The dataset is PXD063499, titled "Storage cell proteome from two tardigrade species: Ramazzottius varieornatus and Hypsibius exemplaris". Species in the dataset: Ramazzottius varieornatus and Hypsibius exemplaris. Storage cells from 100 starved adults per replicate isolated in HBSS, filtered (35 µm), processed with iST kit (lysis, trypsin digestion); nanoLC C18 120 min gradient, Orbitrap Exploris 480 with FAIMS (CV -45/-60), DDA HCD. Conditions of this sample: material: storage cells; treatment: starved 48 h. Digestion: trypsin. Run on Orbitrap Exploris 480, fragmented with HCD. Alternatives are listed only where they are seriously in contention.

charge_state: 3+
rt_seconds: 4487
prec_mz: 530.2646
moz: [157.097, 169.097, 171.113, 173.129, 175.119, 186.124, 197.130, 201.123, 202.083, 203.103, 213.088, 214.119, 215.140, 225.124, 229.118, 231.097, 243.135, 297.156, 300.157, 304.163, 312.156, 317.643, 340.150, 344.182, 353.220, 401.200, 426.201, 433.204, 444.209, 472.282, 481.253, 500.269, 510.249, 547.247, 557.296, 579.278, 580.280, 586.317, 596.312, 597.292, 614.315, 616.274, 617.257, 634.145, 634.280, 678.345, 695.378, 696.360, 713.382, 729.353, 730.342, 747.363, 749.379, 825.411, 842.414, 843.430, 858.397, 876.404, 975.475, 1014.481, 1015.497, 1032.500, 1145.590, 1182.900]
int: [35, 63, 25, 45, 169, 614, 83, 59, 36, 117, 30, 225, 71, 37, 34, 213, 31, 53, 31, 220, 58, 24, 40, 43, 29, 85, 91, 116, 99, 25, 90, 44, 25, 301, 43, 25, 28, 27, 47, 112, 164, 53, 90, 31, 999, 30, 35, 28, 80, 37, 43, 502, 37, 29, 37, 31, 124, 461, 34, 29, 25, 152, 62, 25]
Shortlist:
1. NVTELGVELSNEER (99%)
Chemical formula: C65H109N19O27; Precursor error: -1.3 ppm; Bond coverage: 11 of 13
Fragment assignments:
175.119	y1
304.163	y2
433.204	y3
547.247	y4
634.280	y5
317.643	y5++
747.363	y6
876.404	y7
975.475	y8
1032.500	y9
1145.590	y10
214.119	b2
444.209	b4
557.296	b5
614.315	b6
713.382	b7
842.414	b8
616.274	y5-H2O
617.257	y5-NH3
729.353	y6-H2O
730.342	y6-NH3
858.397	y7-H2O
1014.481	y9-H2O
297.156	b3-H2O
426.201	b4-H2O
596.312	b6-H2O
597.292	b6-NH3
695.378	b7-H2O
696.360	b7-NH3
825.411	b8-NH3
186.124	a2
586.317	a6
157.097	internal GV
171.113	internal LG
173.129	internal VT-CO
201.123	internal VT
202.083	internal SN
203.103	internal TE-CO
213.088	internal TE-H2O
215.140	internal EL-CO
225.124	internal EL-H2O
229.118	internal VE
231.097	internal TE
243.135	internal EL
300.157	internal ELG
344.182	internal TEL
401.200	internal TELG